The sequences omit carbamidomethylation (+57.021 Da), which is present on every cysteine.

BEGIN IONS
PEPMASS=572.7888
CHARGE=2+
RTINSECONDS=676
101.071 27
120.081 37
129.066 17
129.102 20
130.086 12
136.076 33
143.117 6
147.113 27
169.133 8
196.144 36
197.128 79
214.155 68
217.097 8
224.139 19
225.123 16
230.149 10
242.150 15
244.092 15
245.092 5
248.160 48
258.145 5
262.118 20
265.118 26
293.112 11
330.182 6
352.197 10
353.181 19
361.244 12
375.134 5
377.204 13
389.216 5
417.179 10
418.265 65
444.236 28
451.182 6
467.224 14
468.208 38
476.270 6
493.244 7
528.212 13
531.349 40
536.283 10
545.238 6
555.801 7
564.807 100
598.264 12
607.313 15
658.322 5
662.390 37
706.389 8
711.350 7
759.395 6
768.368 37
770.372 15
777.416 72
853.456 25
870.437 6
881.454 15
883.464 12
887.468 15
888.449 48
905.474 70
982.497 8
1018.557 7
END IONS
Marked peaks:
| m/z | ion |
|---|---|
| 147.113 | y1 +K |
| 377.204 | y3 +TE |
| 476.270 | y4 +V |
| 607.313 | y5 +M |
| 770.372 | y6 +Y |
| 883.464 | y7 +L |
| 262.118 | b2 +FN |
| 768.368 | b6 |
| 129.102 | y1-H2O |
| 130.086 | y1-NH3 |
| 258.145 | y2-H2O |
| 245.092 | b2-NH3 |
| 120.081 | imm. F |
| 136.076 | imm. Y |
Possible identities: {"FNLYMVTEK": "secure, 99%"}
Modifications: none
Formula: C53H81N11O15S
Calculated mass: 1143.5634 Da
Precursor error: -0.3 ppm
Matched intensity: 18%
Bond coverage: 6 of 8
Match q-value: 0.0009
Order taken from the database: F1-N2, T7-E8

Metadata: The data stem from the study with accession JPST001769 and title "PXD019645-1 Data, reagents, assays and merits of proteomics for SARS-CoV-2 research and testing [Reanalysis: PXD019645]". Protein cleavage by trypsin. Source instrument: Orbitrap Fusion Lumos.